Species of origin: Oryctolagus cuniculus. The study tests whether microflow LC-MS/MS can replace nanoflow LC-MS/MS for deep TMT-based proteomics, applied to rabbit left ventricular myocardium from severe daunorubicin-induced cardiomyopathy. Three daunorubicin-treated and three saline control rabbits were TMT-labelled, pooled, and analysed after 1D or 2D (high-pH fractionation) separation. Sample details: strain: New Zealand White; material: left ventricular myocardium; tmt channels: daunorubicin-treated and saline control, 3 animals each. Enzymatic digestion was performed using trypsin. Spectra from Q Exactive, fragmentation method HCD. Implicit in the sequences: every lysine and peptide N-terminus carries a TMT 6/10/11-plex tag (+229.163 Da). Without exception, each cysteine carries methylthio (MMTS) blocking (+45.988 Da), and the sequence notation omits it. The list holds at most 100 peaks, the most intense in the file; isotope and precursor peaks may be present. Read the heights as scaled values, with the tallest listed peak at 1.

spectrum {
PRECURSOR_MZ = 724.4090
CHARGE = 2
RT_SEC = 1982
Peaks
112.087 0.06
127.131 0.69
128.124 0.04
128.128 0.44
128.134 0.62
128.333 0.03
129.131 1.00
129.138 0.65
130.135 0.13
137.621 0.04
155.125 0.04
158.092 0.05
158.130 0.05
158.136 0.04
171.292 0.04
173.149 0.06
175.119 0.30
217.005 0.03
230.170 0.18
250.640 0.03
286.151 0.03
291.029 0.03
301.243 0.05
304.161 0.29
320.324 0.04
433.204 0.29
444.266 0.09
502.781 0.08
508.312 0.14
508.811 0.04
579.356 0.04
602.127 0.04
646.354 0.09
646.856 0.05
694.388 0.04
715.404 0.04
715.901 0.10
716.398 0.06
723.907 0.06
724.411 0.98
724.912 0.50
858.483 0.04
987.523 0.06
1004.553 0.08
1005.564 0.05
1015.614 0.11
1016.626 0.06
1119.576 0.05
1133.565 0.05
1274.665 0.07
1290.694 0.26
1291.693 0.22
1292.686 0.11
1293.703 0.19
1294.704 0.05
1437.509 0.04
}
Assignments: 175.119 y1, 304.161 y2, 433.204 y3, 1004.553 y6, 502.781 y6(2+), 1119.576 y7, 444.266 b2, 1015.614 b5, 508.312 b5(2+), 158.092 y1-NH3, 286.151 y2-H2O, 987.523 y6-NH3, 301.243 a1, 715.404 precursor-H2O(2+), 715.901 precursor-NH3(2+), 724.411 precursor(2+), 112.087 imm(R-NH3), 230.170 intact tag, 127.131 tag reporter, 128.124 tag reporter, 128.128 tag reporter, 128.134 tag reporter, 129.131 tag reporter, 129.138 tag reporter, 130.135 tag reporter, 508.811 b5(2+) 13C, 716.398 precursor-NH3(2+) 13C, 724.912 precursor(2+) 13C, 1005.564 y6 13C, 1016.626 b5 13C
Best match: VDKVDEER [90%]
PTMs: only the fixed ones | Molecular formula: C56[13C]8H108N14[15N]2O21 | Error: -3.4 ppm | Bonds covered: 5 of 7 | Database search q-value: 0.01 | Protein match: Troponin I, cardiac muscle (TNNI3, P02646) | Location: 104-111 | Protein's organism: Oryctolagus cuniculus